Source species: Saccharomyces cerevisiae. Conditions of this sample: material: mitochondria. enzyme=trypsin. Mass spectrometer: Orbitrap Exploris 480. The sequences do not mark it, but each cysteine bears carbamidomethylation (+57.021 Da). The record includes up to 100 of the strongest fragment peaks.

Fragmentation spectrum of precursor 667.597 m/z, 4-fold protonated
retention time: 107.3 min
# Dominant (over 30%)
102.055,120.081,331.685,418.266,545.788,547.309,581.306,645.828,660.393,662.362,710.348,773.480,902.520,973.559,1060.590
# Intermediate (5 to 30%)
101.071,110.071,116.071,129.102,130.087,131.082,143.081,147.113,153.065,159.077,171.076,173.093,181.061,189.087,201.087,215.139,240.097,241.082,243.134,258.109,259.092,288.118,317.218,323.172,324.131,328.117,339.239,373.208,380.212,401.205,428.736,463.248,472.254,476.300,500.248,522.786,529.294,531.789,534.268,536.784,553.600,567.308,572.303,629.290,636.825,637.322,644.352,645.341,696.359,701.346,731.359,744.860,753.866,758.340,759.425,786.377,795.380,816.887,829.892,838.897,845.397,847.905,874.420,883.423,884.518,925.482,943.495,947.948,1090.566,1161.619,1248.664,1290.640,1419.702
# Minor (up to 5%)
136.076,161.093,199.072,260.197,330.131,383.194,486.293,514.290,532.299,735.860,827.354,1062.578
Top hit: KPIHADPPSFAEQ[Deamidated]STSAEILETGIK
Confidence: 0.90
Bond coverage: 21 of 24; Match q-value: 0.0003; Source protein: ATP synthase subunit beta, mitochondrial (ATP2, P00830); Residues: 148-172; Precursor neutral mass: 2666.359 Da; Residues whose order the peaks leave open: K1-I3, A5-D6
Fragment assignments: 102.055: E immonium | 110.071: H immonium | 120.081: F immonium | 129.102: y(1)-H2O+ | 130.087: y(1)-NH3+ | 131.082: SA-CO internal | 147.113: y(1)+ | 159.077: SA internal | 161.093: ST-CO internal | 171.076: ST-H2O internal | 173.093: AE-CO internal | 189.087: ST internal | 201.087: AE internal | 215.139: EI-CO internal | 241.082: EQ[Deamidated]-H2O internal | 243.134: EI internal | 259.092: EQ[Deamidated] internal | 260.197: y(2)+ | 288.118: SAE internal | 317.218: y(3)+ | 323.172: b(6)-NH3++ | 324.131: HAD internal | 330.131: AEQ[Deamidated] internal | 331.685: b(6)++ | 339.239: b(3)+ | 380.212: b(7)++ | 401.205: SAEI internal | 418.266: y(4)+ | 428.736: b(8)++ | 463.248: b(9)-H2O++ | 472.254: b(9)++ | 476.300: b(4)+ | 500.248: PPSFA internal | 529.294: y(5)-H2O+ | 534.268: PIHAD internal | 536.784: b(10)-H2O++ | 545.788: b(10)++ | 547.309: y(5)+ | 572.303: b(11)-H2O++ | 581.306: b(11)++ | 629.290: PPSFAE internal | 636.825: b(12)-H2O++ | 637.322: b(12)-H2O++ isotope | 644.352: b(6)-H2O+ | 645.341: b(6)-NH3+ | 645.828: b(12)++ | 660.393: y(6)+ | 662.362: b(6)+ | 701.346: b(13)-H2O++ | 710.348: b(13)++ | 744.860: b(14)-H2O++ | 753.866: b(14)++ | 773.480: y(7)+ | 795.380: b(15)-H2O++ | 838.897: b(16)-H2O++ | 847.905: b(16)++ | 874.420: b(17)-H2O++ | 883.423: b(17)++ | 884.518: y(8)-H2O+ | 902.520: y(8)+ | 925.482: b(9)-H2O+ | 943.495: b(9)+ | 947.948: b(18)++ | 973.559: y(9)+ | 1060.590: y(10)+ | 1062.578: a(10)+ | 1090.566: b(10)+ | 1248.664: y(12)+ | 1290.640: b(12)+ | 1419.702: b(13)+